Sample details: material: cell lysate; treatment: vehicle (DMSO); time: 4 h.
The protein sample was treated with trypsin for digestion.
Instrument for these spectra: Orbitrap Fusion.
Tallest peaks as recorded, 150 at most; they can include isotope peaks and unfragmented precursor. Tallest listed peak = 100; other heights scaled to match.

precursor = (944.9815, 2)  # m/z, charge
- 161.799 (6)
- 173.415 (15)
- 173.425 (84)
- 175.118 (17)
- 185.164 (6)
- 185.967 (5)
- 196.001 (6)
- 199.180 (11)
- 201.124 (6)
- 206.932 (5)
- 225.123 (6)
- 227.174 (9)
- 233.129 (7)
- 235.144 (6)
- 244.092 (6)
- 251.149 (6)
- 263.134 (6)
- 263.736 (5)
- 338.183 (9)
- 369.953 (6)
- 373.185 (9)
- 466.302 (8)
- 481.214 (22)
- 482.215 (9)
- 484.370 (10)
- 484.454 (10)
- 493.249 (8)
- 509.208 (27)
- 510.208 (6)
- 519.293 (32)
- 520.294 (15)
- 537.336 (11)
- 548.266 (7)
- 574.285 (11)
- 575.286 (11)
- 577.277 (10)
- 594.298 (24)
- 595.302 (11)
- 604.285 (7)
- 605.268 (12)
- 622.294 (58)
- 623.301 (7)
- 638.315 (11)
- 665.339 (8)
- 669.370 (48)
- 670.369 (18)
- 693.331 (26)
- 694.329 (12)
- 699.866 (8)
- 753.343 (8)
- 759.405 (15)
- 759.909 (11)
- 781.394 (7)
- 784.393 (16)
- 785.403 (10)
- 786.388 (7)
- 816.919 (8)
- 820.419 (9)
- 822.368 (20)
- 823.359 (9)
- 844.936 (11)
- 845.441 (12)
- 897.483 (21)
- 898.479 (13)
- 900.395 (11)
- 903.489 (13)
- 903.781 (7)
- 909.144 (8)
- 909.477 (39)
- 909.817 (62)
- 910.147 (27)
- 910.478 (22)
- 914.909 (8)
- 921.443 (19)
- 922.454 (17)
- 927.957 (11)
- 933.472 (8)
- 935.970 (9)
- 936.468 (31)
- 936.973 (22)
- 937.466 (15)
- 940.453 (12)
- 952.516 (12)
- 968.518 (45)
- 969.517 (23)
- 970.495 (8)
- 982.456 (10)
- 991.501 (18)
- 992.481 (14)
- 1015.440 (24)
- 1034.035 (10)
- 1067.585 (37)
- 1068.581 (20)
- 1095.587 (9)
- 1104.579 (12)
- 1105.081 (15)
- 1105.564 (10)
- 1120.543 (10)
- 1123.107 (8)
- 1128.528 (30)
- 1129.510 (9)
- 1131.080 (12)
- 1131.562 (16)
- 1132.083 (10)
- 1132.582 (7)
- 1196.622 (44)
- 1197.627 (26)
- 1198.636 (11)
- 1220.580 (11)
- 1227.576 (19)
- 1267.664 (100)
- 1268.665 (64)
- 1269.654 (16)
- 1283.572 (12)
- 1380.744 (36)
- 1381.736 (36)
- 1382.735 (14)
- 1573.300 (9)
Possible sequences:
1. AEGNHLAEVALDAFIYR - 0.99
Error: +0.3 ppm; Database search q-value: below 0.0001; Observed mass: 1887.948 Da; Order not shown by the fragments: G3-N4, A13-I15
Marked peaks: {"175.118": "y1", "251.149": "HL internal", "338.183": "y2", "481.214": "a5", "482.215": "a5 13C", "509.208": "b5", "510.208": "b5 13C", "594.298": "a6", "595.302": "a6 13C", "604.285": "b6-H2O", "605.268": "b6-NH3", "622.294": "b6", "623.301": "b6 13C", "665.339": "a7", "669.370": "y5", "670.369": "y5 13C", "693.331": "b7", "694.329": "b7 13C", "759.405": "y13^2", "759.909": "y13^2 13C", "784.393": "y6", "785.403": "y6 13C", "822.368": "b8", "844.936": "y15^2", "845.441": "y15^2 13C", "897.483": "y7", "898.479": "y7 13C", "909.477": "y16^2", "921.443": "b9", "922.454": "b9 13C", "935.970": "p-H2O^2", "936.468": "p-NH3^2", "936.973": "p-NH3^2 13C", "968.518": "y8", "969.517": "y8 13C", "992.481": "b10", "1067.585": "y9", "1068.581": "y9 13C", "1105.564": "b11", "1196.622": "y10", "1197.627": "y10 13C", "1198.636": "y10 13C2", "1220.580": "b12", "1267.664": "y11", "1268.665": "y11 13C", "1380.744": "y12", "1381.736": "y12 13C", "1382.735": "y12 13C2"}